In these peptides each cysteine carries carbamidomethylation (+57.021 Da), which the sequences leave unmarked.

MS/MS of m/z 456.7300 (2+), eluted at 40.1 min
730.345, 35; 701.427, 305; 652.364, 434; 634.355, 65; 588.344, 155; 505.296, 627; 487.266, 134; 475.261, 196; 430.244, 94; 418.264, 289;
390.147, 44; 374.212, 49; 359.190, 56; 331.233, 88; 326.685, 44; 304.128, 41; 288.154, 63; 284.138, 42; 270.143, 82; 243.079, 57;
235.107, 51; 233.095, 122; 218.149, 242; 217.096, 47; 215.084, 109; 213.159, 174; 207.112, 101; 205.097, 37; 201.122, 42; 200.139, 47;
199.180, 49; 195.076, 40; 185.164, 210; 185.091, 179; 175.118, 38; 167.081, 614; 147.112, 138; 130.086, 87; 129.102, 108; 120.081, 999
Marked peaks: y1 at 147.112; y2 at 218.149; y3 at 331.233; y4 at 418.264; y5 at 505.296; y6 at 652.364; y6(2+) at 326.685; y1-H2O at 129.102; y1-NH3 at 130.086; y2-H2O at 200.139; y2-NH3 at 201.122; y6-H2O at 634.355; b2-H2O at 243.079; b3-H2O at 390.147; a2 at 233.095; internal-FS-CO at 207.112; internal-FS-H2O at 217.096; internal-FS at 235.107; internal-SSL-H2O at 270.143; internal-SSL at 288.154; internal-SSLA at 359.190; immonium F at 120.081
Top candidate: EMFSSLAK
Conf.: 0.90
Also possible: none found
Modified residues: none | Calculated monoisotopic mass: 911.4423 Da | Explained intensity: 61% | Bonds covered: 6 of 7 | From protein: BTB/POZ domain-containing protein KCTD14 (KCTD14, Q9BQ13) | Residues: 61-68 | Order not shown by the fragments: E1-M2

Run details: organism=Homo sapiens. Dissociation method: HCD.